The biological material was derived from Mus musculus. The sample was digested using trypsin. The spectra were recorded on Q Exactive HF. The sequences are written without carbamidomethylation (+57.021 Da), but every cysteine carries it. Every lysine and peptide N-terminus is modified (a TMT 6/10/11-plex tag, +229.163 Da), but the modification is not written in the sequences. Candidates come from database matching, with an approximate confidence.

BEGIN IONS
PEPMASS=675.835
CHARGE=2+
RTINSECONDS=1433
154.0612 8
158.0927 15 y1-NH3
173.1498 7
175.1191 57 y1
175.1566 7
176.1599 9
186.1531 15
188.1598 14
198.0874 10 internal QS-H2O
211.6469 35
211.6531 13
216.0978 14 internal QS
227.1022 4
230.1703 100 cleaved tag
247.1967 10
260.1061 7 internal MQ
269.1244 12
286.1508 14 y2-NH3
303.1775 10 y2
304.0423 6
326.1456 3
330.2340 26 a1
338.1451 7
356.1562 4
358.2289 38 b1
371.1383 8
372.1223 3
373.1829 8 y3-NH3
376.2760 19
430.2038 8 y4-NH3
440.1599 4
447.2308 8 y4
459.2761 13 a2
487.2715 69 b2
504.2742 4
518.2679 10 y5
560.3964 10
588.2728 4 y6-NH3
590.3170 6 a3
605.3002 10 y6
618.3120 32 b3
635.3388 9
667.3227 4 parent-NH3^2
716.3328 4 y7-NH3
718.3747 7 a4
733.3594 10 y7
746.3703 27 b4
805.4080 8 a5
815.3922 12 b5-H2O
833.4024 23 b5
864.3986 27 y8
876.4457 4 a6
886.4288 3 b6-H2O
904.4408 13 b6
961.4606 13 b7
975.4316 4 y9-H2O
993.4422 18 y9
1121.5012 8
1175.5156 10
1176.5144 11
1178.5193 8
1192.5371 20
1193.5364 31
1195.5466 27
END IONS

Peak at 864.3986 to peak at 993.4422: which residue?
Gap of 129.0436 observed, consistent with residue mass 129.0426 for glutamate (E).

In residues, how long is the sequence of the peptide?
Peptide length = 10 residues.

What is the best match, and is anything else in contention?
QEMQSAGSQR (0.99)

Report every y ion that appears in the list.
y1, y2, y4, y5, y6, y7, y8 and y9.

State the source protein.
Heterogeneous nuclear ribonucleoprotein A3 (Hnrnpa3, Q8BG05), residues 205 to 214.

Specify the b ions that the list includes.
b1, b2, b3, b4, b5, b6 and b7.